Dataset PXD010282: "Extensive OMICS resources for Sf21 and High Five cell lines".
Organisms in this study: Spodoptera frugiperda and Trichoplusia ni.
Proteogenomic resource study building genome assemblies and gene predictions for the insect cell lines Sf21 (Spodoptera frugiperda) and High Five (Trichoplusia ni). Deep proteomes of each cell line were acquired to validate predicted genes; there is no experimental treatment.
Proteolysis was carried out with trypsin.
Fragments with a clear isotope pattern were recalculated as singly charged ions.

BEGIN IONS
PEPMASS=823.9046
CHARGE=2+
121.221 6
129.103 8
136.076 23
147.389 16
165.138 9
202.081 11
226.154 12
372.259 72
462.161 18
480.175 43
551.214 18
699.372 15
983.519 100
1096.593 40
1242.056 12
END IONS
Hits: {"[Carbamyl]-GTYDAIGLNPDDPKK": "40%", "something unlisted": "60%"}
Explained peaks: y(1)-H2O 129.103, immonium Y 136.076, b(2) 202.081, int PK 226.154, y(3) 372.259, b(4)-H2O 462.161, b(4) 480.175, b(5) 551.214, y(6) 699.372, y(9) 983.519, y(10) 1096.593